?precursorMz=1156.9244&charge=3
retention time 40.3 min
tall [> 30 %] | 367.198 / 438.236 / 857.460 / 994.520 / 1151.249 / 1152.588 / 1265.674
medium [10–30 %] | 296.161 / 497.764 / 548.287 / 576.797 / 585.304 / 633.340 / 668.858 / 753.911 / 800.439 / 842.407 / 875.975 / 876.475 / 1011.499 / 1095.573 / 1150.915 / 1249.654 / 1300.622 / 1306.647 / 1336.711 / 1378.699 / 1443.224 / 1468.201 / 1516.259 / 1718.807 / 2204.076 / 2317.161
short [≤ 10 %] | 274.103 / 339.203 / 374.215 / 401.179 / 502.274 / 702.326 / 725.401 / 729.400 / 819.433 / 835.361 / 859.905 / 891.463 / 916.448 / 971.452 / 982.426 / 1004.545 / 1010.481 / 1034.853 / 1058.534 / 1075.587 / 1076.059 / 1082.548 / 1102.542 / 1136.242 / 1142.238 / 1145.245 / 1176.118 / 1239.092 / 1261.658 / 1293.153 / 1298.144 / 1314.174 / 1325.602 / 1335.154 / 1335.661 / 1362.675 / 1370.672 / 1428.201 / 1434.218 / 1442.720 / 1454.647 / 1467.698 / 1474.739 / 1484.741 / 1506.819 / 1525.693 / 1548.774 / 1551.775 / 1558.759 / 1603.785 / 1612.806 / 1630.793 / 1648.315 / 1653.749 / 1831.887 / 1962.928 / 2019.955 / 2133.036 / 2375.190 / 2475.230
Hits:
1. [Gln->pyro-Glu]-QLAAAFQEEFTVREDLMGLAIGTHGANIQQAR [90%]
Mods: cyclisation to pyroglutamate on the N-terminus
Molecular formula: C151H238N44O48S
Monoisotopic mass: 3467.7256 Da
Matched intensity: 83%
Bond coverage: 25 of 31
Organism: Homo sapiens
Stretches of unproven order: Q1-A3, T11-V12, N27-I28, Q30-R32
Peak identities: b3 at 296.161, a4 at 339.203, b4 at 367.198, y3 at 374.215, int RED at 401.179, b5 at 438.236, y9(2+) at 497.764, y4 at 502.274, y10(2+) at 548.287, y11(2+) at 576.797, b6 at 585.304, y12(2+) at 633.340, y13(2+) at 668.858, y14(2+) at 725.401, y6 at 729.400, y15(2+) at 753.911, y7 at 800.439, y16(2+) at 819.433, b8 at 842.407, y8 at 857.460, b15(2+) at 859.905, y17(2+) at 875.975, y17(2+) iso1 at 876.475, b16(2+) at 916.448, b9 at 971.452, y9 at 994.520, b18(2+) at 1010.481, y29(3+) at 1058.534, y20(2+) at 1076.059, y10 at 1095.573, b20(2+) at 1102.542, prec-18(3+) at 1150.915, prec-17(3+) at 1151.249, y11 at 1152.588, y22(2+) at 1176.118, y23(2+) at 1249.654, y12 at 1265.674, b24-17(2+) at 1298.144, b12-18 at 1300.622, b24(2+) at 1306.647, y24(2+) at 1314.174, b25(2+) at 1335.154, b25(2+) iso1 at 1335.661, y13 at 1336.711, b26(2+) at 1370.672, y25(2+) at 1378.699, y26-17(2+) at 1434.218, y26(2+) at 1442.720, y26(2+) iso1 at 1443.224, b13 at 1474.739, y15 at 1506.819, y27(2+) at 1516.259, y28(2+) at 1551.775, b14 at 1603.785, b15 at 1718.807, b16 at 1831.887, b17 at 1962.928, b18 at 2019.955, b19 at 2133.036, b20 at 2204.076, b21 at 2317.161, b23 at 2475.230

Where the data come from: The specimen is from Homo sapiens. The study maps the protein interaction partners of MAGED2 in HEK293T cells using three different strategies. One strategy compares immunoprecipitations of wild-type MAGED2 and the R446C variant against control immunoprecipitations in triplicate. Experimental condition: strain: HEK293T; material: cells; treatment: MAGED2 wild type bait; genotype: MAGED2 wild type. Proteolysis: trypsin. The method of fragmentation was HCD.